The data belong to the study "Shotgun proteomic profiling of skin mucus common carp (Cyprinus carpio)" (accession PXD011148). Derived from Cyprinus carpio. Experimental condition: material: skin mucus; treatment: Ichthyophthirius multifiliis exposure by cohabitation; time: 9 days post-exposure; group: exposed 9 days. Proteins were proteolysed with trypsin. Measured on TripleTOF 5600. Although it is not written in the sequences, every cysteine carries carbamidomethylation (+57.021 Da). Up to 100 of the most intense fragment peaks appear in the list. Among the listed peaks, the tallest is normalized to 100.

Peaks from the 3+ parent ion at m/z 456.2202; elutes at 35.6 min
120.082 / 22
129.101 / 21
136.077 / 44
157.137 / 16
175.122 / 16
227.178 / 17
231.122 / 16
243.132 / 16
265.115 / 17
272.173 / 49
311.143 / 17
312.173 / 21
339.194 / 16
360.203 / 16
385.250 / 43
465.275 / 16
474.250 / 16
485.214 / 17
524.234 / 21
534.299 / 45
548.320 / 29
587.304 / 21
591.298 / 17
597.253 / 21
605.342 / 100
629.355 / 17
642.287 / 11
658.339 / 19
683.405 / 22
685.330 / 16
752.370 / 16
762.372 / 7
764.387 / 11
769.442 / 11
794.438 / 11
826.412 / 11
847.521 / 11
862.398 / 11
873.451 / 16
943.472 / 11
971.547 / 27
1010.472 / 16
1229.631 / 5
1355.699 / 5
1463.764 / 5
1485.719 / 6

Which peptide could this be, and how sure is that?
1) (+42.01)-ATNTGQM(+15.99)GYLPR (prob. 99%)

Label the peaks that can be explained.
- 136.077: imm(Y)
- 175.122: y1
- 272.173: y2
- 385.250: y3
- 548.320: y4
- 597.253: b6-H2O
- 605.342: y5
- 752.370: y6

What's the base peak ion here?
The peak at m/z 605.342 is the ion y5, which here means the last 5 residues (GYLPR), charge 1+.

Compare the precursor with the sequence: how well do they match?
We calculate m/z 456.2188, so the error is +3.0 ppm.

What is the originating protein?
MARVEL domain-containing protein (A0A8C1WNX8), residues 37 to 48 (not unique: other genes encoding it, 7).

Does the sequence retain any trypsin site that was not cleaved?
Missed cleavages: none.